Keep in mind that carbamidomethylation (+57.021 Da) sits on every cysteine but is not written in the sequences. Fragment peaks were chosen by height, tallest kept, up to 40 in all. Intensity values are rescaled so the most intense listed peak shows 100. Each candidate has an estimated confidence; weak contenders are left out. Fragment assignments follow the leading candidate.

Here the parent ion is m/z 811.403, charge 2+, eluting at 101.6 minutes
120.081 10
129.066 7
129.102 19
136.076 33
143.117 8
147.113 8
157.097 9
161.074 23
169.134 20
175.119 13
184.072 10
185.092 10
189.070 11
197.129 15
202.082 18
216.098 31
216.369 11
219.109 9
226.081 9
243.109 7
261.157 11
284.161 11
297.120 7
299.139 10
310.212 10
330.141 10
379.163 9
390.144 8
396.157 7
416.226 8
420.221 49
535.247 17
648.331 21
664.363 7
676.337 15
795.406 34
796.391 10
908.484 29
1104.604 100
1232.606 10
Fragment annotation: y10 at 1104.604, y4 at 420.221, y7 at 795.406, y8 at 908.484, a2 at 161.074, y6 at 648.331, int. PV-CO at 169.134, int. SN at 202.082, y5 at 535.247, int. PV at 197.129, y1 at 175.119, b2 at 189.070, int. PVL at 310.212, int. SN-H2O at 184.072, Imm-F at 120.081, int. SNQ at 330.141, b4 at 390.144, int. NQ at 243.109
Matches: {"GMSNQPVLFLDSTGR": "almost certain"}
PTMs: none | Theoretical neutral mass: 1620.7930 Da | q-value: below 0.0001 | Measured neutral mass: 1620.791 Da

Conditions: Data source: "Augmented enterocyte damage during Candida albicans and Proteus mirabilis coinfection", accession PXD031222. The study's record names Candida albicans and Proteus mirabilis HI4320. Pellets were bead-beaten in SDS lysis buffer; supernatants were concentrated on C4 SPE. Proteins were reduced, alkylated, acetone-precipitated and digested with trypsin/LysC. Nano-LC on a 50 cm C18 column, positive ESI, Q Exactive HF data-dependent Top15 HCD, label-free. The sample: strain: HI4320; medium: KBM cell culture medium; treatment: none (unconditioned medium); time: 5 h. Enzyme: trypsin. Measurements were performed with Q Exactive HF as the instrument.